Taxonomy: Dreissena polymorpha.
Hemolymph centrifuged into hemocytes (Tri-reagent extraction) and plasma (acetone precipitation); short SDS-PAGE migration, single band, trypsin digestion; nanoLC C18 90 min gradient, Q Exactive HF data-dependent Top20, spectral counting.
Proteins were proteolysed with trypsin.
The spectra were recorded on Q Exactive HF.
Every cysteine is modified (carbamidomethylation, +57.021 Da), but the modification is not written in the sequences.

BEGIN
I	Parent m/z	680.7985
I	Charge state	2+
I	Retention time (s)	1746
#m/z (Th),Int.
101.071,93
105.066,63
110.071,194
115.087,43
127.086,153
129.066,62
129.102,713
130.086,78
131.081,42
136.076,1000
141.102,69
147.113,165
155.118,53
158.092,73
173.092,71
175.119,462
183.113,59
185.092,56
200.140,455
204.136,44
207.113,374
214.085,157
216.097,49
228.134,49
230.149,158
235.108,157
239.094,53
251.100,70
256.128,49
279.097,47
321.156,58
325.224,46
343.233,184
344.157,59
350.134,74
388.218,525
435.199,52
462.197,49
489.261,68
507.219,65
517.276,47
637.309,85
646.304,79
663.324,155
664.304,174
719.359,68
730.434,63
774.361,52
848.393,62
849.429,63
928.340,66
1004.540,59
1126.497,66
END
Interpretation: YADYETETPSGK
Conf.: confident
Other contenders: none in contention
Mods: none
Molecular formula: C59H85N13O24
Theoretical neutral mass: 1359.5830 Da
Precursor error: -0.4 ppm
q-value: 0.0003
Residues whose order the peaks leave open: Y1-A2, T6-E7, P9-S10
Fragment ions:
y1+: 147.113
y2+: 204.136
y4+: 388.218
y5+: 489.261
y7+: 719.359
y8+: 848.393
y10+: 1126.497
b2+: 235.108
b3+: 350.134
y1-H2O+: 129.102
y1-NH3+: 130.086
a2+: 207.113
immonium Y: 136.076